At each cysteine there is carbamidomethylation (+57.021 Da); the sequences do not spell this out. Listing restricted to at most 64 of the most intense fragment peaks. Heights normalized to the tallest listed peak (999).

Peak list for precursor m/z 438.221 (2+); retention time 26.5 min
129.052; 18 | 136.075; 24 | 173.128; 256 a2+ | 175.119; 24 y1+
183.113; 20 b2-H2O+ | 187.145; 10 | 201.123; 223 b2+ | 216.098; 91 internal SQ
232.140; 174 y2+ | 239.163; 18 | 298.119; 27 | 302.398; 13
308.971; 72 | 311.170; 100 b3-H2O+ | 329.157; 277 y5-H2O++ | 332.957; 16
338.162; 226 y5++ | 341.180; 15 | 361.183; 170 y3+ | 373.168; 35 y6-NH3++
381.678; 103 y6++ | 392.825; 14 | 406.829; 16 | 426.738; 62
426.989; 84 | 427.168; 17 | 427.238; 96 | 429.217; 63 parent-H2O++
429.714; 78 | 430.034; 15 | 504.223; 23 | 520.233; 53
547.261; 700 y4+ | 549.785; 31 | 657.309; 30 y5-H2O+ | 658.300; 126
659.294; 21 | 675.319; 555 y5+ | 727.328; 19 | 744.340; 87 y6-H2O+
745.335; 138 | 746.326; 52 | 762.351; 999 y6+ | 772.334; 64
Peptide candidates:
#1 ISQWEGR (99%)
Calculated mass: 874.4297 Da
Share of listed intensity explained: 79%
Precursor neutral mass: 874.427 Da
Residues whose order the peaks leave open: none

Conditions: Sample organism: Homo sapiens. Protease: trypsin. Fragmentation mode: HCD.